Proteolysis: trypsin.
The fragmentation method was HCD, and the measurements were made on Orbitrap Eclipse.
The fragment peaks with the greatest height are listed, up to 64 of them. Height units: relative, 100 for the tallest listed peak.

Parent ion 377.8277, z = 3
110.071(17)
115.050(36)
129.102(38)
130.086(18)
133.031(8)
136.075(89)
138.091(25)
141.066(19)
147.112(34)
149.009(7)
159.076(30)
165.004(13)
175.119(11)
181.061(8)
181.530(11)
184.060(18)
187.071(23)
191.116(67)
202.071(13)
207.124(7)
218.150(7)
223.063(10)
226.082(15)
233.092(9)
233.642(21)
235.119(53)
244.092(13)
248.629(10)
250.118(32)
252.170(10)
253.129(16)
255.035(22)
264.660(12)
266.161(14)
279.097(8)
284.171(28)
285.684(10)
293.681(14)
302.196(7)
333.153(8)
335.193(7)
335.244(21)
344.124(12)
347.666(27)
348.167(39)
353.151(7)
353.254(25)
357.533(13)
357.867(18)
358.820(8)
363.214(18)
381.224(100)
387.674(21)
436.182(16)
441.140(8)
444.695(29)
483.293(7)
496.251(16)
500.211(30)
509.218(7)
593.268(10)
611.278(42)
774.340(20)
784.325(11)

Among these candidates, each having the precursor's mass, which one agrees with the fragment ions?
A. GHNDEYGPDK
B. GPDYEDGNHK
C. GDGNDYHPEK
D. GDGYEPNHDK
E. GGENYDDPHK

Option E.

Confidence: secure, 99%
Marked peaks:
imm(H)	110.071
b2	115.050
y1-18	129.102
y1-17	130.086
imm(Y)	136.075
y1	147.112
internal GE-28	159.076
internal GE	187.071
y3(2+)	191.116
internal PH-28	207.124
b3-18	226.082
internal PH	235.119
b3	244.092
y4(2+)	248.629
y2-18	266.161
internal YD	279.097
y2	284.171
y9(3+)	358.820
y3-18	363.214
y3	381.224
y6(2+)	387.674
y7-17(2+)	436.182
y7(2+)	444.695
y4	496.251
y8-18(2+)	500.211
y8(2+)	509.218
y5-18	593.268
y5	611.278
y6	774.340